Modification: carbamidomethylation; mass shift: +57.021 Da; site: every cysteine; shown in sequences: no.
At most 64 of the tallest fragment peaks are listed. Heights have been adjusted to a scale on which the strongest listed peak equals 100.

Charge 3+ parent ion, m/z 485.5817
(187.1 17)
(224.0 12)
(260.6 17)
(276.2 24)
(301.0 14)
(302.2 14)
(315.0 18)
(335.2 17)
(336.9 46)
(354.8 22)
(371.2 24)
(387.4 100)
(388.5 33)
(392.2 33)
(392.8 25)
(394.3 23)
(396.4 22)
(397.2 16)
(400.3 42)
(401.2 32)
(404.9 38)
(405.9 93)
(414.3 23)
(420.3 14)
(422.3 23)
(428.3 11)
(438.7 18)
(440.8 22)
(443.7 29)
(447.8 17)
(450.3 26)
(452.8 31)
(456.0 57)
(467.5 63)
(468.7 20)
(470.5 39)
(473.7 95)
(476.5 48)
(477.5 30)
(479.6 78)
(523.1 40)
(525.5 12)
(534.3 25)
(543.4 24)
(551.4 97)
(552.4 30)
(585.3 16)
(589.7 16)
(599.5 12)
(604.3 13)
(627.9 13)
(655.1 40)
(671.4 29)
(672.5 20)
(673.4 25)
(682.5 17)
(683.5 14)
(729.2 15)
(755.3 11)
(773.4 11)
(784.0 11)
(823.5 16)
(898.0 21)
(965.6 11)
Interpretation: SRVEAETMYQIK, 99%
PTMs: none
Elemental formula: C62H103N17O21S
Calculated monoisotopic mass: 1453.7235 Da
Precursor mass error: -0.2 ppm
Bonds covered: 5 of 11
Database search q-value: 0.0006
Observed mass: 1453.723 Da
Order not fixed by the main ion series: S1-A5, Y9-I11
Assignments: y4++ = 276.2, b6++ = 336.9, y3-NH3 = 371.2, b7++ = 387.4, y6++ = 392.2, b8++ = 452.8, precursor-H2O+++ = 479.6, b9++ or y4-NH3 = 534.3, b5 = 543.4, y4 = 551.4, y4 isotope = 552.4, b11++ = 655.1, y5 = 682.5, b7 = 773.4

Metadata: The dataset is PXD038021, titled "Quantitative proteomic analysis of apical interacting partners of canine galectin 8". Sample species: Canis lupus familiaris. Experimental condition: treatment: GST-galectin 8 pull-down; extract: apical biotinylation and two-step affinity purification. Proteins were subjected to digestion with trypsin. Precursors were fragmented using CID; instrument: LTQ Orbitrap Elite. Fragment masses are of low resolution, good to about 0.5 m/z.